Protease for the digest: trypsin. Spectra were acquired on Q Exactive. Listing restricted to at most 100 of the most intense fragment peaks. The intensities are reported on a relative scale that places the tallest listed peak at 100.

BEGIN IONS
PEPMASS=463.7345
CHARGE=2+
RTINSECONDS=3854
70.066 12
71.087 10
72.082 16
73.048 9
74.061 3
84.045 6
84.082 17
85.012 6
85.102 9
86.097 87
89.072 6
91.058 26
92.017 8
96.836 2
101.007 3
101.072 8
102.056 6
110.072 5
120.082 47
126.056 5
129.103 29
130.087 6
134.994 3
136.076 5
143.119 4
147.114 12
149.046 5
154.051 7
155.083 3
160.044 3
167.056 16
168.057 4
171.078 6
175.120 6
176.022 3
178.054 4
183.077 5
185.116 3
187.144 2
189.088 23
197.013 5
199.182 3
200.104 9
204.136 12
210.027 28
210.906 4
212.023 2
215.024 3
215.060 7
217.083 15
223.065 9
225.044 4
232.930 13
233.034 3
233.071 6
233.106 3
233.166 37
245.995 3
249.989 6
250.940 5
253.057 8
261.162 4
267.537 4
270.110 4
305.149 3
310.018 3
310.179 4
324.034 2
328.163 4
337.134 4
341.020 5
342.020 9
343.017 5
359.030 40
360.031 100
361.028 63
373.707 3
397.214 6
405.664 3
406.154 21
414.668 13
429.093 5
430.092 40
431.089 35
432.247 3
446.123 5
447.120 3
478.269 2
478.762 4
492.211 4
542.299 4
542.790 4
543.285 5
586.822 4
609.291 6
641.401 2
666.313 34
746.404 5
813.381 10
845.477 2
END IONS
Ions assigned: y1 +K 147.114 | y2 +Y 310.179 | y3 +S 397.214 | y5 +PD 609.291 | y5^2+ 305.149 | y6 +G 666.313 | y7 +F 813.381 | b2 +LF 261.162 | y1-H2O 129.103 | y1-NH3 130.087 | a2 233.166 | int. GPD 270.110 | P immonium 70.066 | K-NH3 immonium 84.082 | L/I immonium 86.097 | F immonium 120.082 | Y immonium 136.076
Suggested sequence: LFGPDSYK
Estimated probability: 0.99
Modifications: none | Elemental formula: C44H63N9O13 | Calculated monoisotopic mass: 925.4545 Da | Explained intensity: 29% | Measured neutral mass: 925.454 Da